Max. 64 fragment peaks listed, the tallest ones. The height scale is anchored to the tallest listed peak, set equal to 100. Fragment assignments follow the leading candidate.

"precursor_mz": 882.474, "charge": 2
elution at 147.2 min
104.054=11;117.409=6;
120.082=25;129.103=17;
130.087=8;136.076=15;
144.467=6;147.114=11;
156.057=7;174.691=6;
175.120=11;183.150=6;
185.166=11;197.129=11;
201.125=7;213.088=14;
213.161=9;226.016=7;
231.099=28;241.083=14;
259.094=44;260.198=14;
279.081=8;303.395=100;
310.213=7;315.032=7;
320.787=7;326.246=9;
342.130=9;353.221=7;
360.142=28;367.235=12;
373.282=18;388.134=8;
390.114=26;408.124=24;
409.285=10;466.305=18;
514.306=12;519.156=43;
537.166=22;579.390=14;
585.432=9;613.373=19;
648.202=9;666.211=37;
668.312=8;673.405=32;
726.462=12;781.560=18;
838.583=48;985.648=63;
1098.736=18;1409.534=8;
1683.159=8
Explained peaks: 147.114 is y1; 260.198 is y2; 373.282 is y3; 585.432 is y5; 781.560 is y7; 838.583 is y8; 985.648 is y9; 1098.736 is y10; 408.124 is b3; 537.166 is b4; 666.211 is b5; 129.103 is y1-H2O; 130.087 is y1-NH3; 390.114 is b3-H2O; 519.156 is b4-H2O; 648.202 is b5-H2O; 279.081 is a2; 185.166 is VL-CO internal; 197.129 is PV internal; 213.088 is TE-H2O internal; 213.161 is VL internal; 231.099 is TE internal; 241.083 is EE-H2O internal; 259.094 is EE internal; 310.213 is PVL internal; 326.246 is LVI internal; 342.130 is TEE-H2O internal; 360.142 is TEE internal; 367.235 is GPVL internal; 409.285 is PVLV internal; 120.082 is imm F; 136.076 is imm Y
Leading candidate: C(pyrocam)YTEEIFGPVLVILK - 70%; alternatively something else - 30%
Observed mass: 1762.933 Da

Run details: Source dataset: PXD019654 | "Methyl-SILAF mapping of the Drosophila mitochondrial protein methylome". Sample organism: Drosophila melanogaster. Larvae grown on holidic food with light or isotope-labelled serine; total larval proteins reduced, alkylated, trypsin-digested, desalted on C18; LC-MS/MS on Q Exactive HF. Protease for the digest: trypsin. Acquired with HCD fragmentation.